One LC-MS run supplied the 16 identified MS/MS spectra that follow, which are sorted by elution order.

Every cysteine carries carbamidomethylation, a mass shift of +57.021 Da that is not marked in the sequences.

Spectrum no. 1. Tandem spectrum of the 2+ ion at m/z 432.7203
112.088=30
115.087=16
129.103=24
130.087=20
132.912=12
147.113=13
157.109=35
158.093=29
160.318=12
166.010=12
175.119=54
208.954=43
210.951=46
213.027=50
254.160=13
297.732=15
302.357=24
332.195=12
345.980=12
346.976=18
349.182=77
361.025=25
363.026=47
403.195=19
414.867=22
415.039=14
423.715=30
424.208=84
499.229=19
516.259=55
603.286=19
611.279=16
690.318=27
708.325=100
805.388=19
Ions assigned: 175.119 = y1 | 349.182 = y3 | 611.279 = y5 | 708.325 = y6 | 254.160 = b2 | 516.259 = b4 | 603.286 = b5 | 690.318 = b6 | 157.109 = y1-H2O | 158.093 = y1-NH3 | 499.229 = b4-NH3 | 423.715 = prec-H2O++ | 424.208 = prec-NH3++ | 112.088 = imm. R-NH3
Peptide candidates:
- RPFDSSR, confident, 99%
Elemental formula: C36H57N13O12 | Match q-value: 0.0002 | Order taken from the database: F3-D4

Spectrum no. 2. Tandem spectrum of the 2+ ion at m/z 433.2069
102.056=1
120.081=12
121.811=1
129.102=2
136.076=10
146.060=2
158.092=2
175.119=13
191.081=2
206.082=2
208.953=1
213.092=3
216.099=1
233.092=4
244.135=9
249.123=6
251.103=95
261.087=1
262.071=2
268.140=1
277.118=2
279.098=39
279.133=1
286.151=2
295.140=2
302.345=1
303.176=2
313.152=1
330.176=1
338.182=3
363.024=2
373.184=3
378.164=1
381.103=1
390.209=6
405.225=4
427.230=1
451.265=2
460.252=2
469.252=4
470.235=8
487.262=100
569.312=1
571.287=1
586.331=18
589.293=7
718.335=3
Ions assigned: 175.119 = y1 | 460.252 = y4 | 589.293 = y5 | 718.335 = y6 | 277.118 = b2 | 158.092 = y1-NH3 | 571.287 = y5-H2O | 249.123 = a2 | 378.164 = a3 | 102.056 = imm. E | 120.081 = imm. F
Peptide candidates:
- FEEAVDR, fairly confident, 90%
Elemental formula: C37H56N10O14 | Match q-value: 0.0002 | Order taken from the database: A4-D6

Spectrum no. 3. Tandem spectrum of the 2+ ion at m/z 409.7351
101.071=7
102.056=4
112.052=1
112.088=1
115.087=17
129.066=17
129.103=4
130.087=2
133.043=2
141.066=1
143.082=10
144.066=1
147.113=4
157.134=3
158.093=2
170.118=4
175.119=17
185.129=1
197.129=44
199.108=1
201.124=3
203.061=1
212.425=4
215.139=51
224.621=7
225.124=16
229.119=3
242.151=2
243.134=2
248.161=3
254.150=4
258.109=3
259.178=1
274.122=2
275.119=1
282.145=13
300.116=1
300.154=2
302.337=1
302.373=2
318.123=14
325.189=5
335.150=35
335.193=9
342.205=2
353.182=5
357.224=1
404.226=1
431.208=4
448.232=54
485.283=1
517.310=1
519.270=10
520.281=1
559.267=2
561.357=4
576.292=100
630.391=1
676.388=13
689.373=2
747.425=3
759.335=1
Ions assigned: 147.113 = y1 | 248.161 = y2 | 335.193 = y3 | 561.357 = y5 | 676.388 = y6 | 747.425 = y7 | 143.082 = b2 | 258.109 = b3 | 129.103 = y1-H2O | 130.087 = y1-NH3 | 353.182 = b4-H2O | 115.087 = a2
Peptide candidates:
- AADLISTK, fairly confident, 90%
Elemental formula: C35H63N9O13 | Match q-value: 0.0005 | Order taken from the database: none

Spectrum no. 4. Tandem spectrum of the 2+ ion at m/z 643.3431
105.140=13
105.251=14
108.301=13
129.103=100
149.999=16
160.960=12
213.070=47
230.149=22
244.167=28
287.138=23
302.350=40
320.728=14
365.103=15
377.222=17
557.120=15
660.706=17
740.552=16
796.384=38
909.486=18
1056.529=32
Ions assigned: 796.384 = y6 | 1056.529 = y8 | 230.149 = b2 | 377.222 = b3 | 129.103 = y1-H2O
Peptide candidates:
- TKFIYETQQK, fairly confident, 90%
Elemental formula: C59H92N14O18 | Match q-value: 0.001 | Order taken from the database: T1-K2, Y5-K10

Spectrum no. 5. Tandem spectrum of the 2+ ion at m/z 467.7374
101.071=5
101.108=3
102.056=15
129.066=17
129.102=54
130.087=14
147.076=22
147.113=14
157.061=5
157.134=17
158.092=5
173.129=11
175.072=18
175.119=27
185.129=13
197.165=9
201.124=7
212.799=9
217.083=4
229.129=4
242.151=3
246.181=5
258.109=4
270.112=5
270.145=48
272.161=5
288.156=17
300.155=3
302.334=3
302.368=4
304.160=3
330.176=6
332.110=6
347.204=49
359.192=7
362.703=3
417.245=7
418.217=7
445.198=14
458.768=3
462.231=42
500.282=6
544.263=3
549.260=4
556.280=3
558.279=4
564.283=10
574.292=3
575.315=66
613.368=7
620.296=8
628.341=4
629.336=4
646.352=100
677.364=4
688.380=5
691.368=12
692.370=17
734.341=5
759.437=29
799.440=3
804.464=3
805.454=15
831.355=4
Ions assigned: 175.119 = y1 | 304.160 = y2 | 417.245 = y3 | 564.283 = y4 | 677.364 = y5 | 129.066 = b2 | 258.109 = b3 | 158.092 = y1-NH3 | 500.282 = y4-CH4SO | 613.368 = y5-CH4SO | 330.176 = y5-H2O++ | 101.071 = a2 | 102.056 = imm. E
Peptide candidates:
- AGELM[Oxidation]IER, fairly confident, 90%
Elemental formula: C38H67N11O14S | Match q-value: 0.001 | Order taken from the database: A1-G2

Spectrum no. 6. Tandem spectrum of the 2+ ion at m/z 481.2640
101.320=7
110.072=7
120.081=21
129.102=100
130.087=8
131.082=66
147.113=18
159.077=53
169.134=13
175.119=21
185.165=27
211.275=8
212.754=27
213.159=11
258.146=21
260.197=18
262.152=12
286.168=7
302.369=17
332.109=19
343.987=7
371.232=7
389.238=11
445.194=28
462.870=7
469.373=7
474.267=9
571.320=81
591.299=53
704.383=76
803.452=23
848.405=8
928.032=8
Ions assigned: 147.113 = y1 | 260.197 = y2 | 389.238 = y3 | 591.299 = y5 | 704.383 = y6 | 803.452 = y7 | 159.077 = b2 | 258.146 = b3 | 371.232 = b4 | 129.102 = y1-H2O | 130.087 = y1-NH3 | 131.082 = a2 | 185.165 = internal VL-CO | 213.159 = internal VL | 332.109 = internal SDE | 445.194 = internal LSDE
Peptide candidates:
- SAVLSDEIK, confident, 99%
Elemental formula: C41H72N10O16 | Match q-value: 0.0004 | Order taken from the database: S1-A2, S5-D6

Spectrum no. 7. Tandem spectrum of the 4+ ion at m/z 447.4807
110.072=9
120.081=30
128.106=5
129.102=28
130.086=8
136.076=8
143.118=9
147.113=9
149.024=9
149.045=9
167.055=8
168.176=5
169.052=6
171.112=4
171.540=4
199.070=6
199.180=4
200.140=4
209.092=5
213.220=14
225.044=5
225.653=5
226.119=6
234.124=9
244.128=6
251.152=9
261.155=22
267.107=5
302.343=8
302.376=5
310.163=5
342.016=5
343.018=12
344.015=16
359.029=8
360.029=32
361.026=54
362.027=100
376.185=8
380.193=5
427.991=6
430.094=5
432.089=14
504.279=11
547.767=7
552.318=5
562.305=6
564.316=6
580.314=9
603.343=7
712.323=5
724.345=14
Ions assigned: 147.113 = y1 | 261.155 = y2 | 376.185 = y3 | 504.279 = y4 | 603.343 = y5 | 547.767 = y9++ | 580.314 = b5 | 129.102 = y1-H2O | 130.086 = y1-NH3 | 244.128 = y2-NH3 | 562.305 = b5-H2O | 199.180 = a2 | 552.318 = a5 | 380.193 = internal LHE | 110.072 = imm. H | 120.081 = imm. F
Peptide candidates:
- LLHESIDDNFVKDNK, confident, 99%
Elemental formula: C78H123N21O27 | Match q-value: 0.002 | Order taken from the database: L1-S5, D7-F10

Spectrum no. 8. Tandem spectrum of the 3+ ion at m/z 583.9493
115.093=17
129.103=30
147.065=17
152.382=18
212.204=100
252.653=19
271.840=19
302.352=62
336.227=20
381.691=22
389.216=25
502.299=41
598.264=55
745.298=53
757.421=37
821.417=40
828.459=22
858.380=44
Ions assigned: 389.216 = y4 | 502.299 = y5 | 821.417 = y8 | 598.264 = b4 | 745.298 = b5 | 858.380 = b6 | 129.103 = y1-H2O | 757.421 = y8-CH4SO | 828.459 = y9-CH4SO
Peptide candidates:
- YRYDM[Oxidation]LAATM[Oxidation]LGQGK, fairly confident, 90%
Elemental formula: C75H120N20O24S2 | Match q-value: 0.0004 | Order taken from the database: Y1-D4, A8-M10, G12-K15

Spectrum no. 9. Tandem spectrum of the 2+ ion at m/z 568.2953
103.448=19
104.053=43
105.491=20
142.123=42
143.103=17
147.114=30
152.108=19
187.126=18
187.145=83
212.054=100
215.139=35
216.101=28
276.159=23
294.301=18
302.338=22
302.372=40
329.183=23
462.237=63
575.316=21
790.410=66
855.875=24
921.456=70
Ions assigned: 147.114 = y1 | 276.159 = y2 | 462.237 = y3 | 575.316 = y4 | 790.410 = y6 | 921.456 = y7 | 215.139 = b2 | 187.145 = a2 | 329.183 = internal SQI | 104.053 = imm. M
Peptide candidates:
- LTMSQIWEK, confident, 99%
Elemental formula: C51H82N12O15S | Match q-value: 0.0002 | Order taken from the database: L1-T2, S4-Q5

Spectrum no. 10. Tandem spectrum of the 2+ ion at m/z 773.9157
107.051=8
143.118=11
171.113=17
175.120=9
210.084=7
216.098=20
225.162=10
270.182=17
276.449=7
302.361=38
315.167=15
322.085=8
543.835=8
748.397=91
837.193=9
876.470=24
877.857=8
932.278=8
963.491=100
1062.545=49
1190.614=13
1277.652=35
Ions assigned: 175.120 = y1 | 748.397 = y6 | 876.470 = y7 | 963.491 = y8 | 1062.545 = y9 | 1190.614 = y10 | 1277.652 = y11 | 171.113 = b2 | 270.182 = b3 | 143.118 = a2 | 216.098 = internal SQ | 315.167 = internal VSQ
Peptide candidates:
- GLVSQVSQPESFLR, confident, 99%
Elemental formula: C68H111N19O22 | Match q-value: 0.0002 | Order taken from the database: G1-L2, P9-L13

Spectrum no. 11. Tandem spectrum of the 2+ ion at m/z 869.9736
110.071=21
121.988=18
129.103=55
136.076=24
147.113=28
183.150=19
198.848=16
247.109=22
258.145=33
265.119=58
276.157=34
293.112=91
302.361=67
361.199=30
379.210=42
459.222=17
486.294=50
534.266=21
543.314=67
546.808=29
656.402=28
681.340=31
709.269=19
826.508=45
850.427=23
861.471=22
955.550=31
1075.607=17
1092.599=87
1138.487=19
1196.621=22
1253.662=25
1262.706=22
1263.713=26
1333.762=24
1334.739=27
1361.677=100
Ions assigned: 147.113 = y1 | 276.157 = y2 | 486.294 = y4 | 543.314 = y5 | 656.402 = y6 | 826.508 = y8 | 955.550 = y9 | 1092.599 = y10 | 546.808 = y10++ | 1262.706 = y12 | 1333.762 = y13 | 293.112 = b2 | 534.266 = b5 | 1196.621 = b11 | 1253.662 = b12 | 129.103 = y1-H2O | 258.145 = y2-H2O | 459.222 = b4-H2O | 265.119 = a2 | 861.471 = prec-NH3++ | 379.210 = internal AGIH | 110.071 = imm. H | 136.076 = imm. Y | 1263.713 = y12 isotope
Peptide candidates:
- EYIAGIHEGLLGPIEK, confident, 99%
Elemental formula: C80H127N19O24 | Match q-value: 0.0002 | Order taken from the database: E1-Y2, G9-L10, P13-I14

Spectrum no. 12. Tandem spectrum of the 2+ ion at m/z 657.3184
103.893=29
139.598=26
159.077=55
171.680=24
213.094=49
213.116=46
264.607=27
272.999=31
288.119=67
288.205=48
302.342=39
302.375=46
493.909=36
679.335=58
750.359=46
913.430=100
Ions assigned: 679.335 = y5 | 750.359 = y6 | 913.430 = y7 | 159.077 = b2 | 288.119 = b3
Peptide candidates:
- TGEIYAFGWNR, confident, 99%
Elemental formula: C61H84N16O17 | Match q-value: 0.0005 | Order taken from the database: T1-G2, F7-R11

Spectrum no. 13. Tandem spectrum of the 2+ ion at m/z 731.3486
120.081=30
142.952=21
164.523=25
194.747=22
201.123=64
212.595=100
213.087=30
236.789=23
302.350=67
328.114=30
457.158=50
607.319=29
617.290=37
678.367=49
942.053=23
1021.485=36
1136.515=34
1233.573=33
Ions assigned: 607.319 = y5 | 678.367 = y6 | 1021.485 = y9 | 1136.515 = y10 | 1233.573 = y11 | 617.290 = y11++ | 201.123 = a2 | 213.087 = internal PD | 328.114 = internal PDD
Peptide candidates:
- DIPDDEVASMLTR, fairly confident, 90%
Elemental formula: C60H100N16O24S | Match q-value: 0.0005 | Order taken from the database: D1-I2, D5-V7, S9-R13

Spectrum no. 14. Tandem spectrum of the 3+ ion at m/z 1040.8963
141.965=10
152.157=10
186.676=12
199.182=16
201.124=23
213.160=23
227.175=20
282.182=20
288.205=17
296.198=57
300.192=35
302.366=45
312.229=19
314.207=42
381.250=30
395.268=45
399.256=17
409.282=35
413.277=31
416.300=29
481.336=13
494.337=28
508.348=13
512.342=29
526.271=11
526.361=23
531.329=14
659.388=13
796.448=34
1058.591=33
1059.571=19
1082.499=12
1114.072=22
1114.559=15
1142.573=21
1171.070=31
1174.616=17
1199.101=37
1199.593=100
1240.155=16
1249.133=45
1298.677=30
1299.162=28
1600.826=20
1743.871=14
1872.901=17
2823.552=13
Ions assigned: 416.300 = y3 | 531.329 = y4 | 659.388 = y5 | 796.448 = y6 | 1058.591 = y8 | 1600.826 = y13 | 1199.101 = y23++ | 227.175 = b2 | 314.207 = b3 | 526.361 = b5 | 296.198 = b3-H2O | 409.282 = b4-H2O | 508.348 = b5-H2O | 199.182 = a2 | 282.182 = internal SIV-H2O | 300.192 = internal SIV | 312.229 = internal IVV | 413.277 = internal LSIV | 1199.593 = y23++ isotope
Peptide candidates:
- LLSIVVVGGGPTGVEAAGELQDYVHQDLRK, fairly confident, 90%
Elemental formula: C138H226N38O44 | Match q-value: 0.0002 | Order taken from the database: I4-V5, G8-A17, G18-D22, Y23-V24, L28-K30

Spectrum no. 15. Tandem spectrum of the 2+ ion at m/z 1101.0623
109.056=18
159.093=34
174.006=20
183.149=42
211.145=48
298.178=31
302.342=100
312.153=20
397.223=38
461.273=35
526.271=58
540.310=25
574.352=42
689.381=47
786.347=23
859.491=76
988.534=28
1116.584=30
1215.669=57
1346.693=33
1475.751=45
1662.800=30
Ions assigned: 461.273 = y4 | 574.352 = y5 | 689.381 = y6 | 859.491 = y8 | 988.534 = y9 | 1116.584 = y10 | 1215.669 = y11 | 1346.693 = y12 | 1475.751 = y13 | 540.310 = b5 | 312.153 = b3-H2O | 183.149 = internal PL-CO | 211.145 = internal PL | 298.178 = internal LSP | 397.223 = internal PLW | 526.271 = internal PLWE | 159.093 = imm. W
Peptide candidates:
- ELSPLWEMVQEGIDLNSIK, confident, 99%
Elemental formula: C98H157N23O32S | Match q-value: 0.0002 | Order taken from the database: E1-L5, G12-I13, N16-K19

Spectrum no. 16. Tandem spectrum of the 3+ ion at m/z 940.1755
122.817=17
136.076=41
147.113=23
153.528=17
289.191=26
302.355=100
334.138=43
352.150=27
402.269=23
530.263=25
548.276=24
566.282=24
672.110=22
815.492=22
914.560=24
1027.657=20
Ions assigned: 147.113 = y1 | 289.191 = y3 | 402.269 = y4 | 815.492 = y8 | 914.560 = y9 | 1027.657 = y10 | 352.150 = b3 | 566.282 = b5 | 334.138 = b3-H2O | 548.276 = b5-H2O | 136.076 = imm. Y
Peptide candidates:
- TSYITPVPGGVGPM[Oxidation]TVAM[Oxidation]LVSNVLLAAK, fairly confident, 85%
- anything else, doubtful, 15%
Elemental formula: C126H212N30O38S2 | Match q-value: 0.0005 | Order taken from the database: T1-Y3, I4-T5, P6-M18, S21-L24

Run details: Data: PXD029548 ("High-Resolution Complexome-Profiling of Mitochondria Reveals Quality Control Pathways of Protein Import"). This sample is of Saccharomyces cerevisiae origin. Complexome profiling of yeast mitochondria: digitonin-solubilised mitochondrial protein assemblies were separated by blue native gel electrophoresis, the gel lane was cryo-sliced into 0.3 mm slices and each slice was analysed by quantitative LC-MS to build abundance-mass profiles for the mitochondrial proteome. The profiles were used to find assemblies and quality-control factors at the protein import gate. Mitochondria (1 mg) isolated by differential centrifugation, solubilised in 1% digitonin, separated by blue native gradient PAGE, cryo-sliced (300 µm); slices digested and analysed by LC-MS/MS on an Orbitrap Exploris 480. Recorded for this sample: material: isolated mitochondria; extract: digitonin-solubilised protein complexes, blue native gel slice; fraction: gel slice 113. Digestion: trypsin. Instrument = Orbitrap Exploris 480.